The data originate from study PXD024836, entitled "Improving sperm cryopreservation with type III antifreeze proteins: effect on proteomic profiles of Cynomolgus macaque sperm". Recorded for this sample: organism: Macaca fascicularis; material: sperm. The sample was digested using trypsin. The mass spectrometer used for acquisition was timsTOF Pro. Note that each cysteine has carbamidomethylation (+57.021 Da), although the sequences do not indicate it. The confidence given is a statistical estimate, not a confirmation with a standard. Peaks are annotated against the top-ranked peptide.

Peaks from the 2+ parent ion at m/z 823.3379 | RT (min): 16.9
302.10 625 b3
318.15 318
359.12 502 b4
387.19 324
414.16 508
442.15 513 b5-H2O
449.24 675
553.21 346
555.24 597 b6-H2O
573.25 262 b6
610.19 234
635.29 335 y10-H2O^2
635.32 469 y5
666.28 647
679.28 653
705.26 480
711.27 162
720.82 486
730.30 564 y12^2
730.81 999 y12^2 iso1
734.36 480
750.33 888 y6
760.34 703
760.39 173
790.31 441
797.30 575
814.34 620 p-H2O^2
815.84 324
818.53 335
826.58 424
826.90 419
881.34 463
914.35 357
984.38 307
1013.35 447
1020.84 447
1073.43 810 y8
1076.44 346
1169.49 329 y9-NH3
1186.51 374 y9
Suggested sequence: N[Deamidated]ADGTICYDSTHYK (confidence 98%)
Modifications: deamidation on N1; Elemental formula: C69H100N18O27S; Error: -6.9 ppm; Matched intensity: 42%; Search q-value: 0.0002; Neutral mass: 1644.661 Da; Residues whose order the peaks leave open: N1-A2, C7-Y8, S10-K14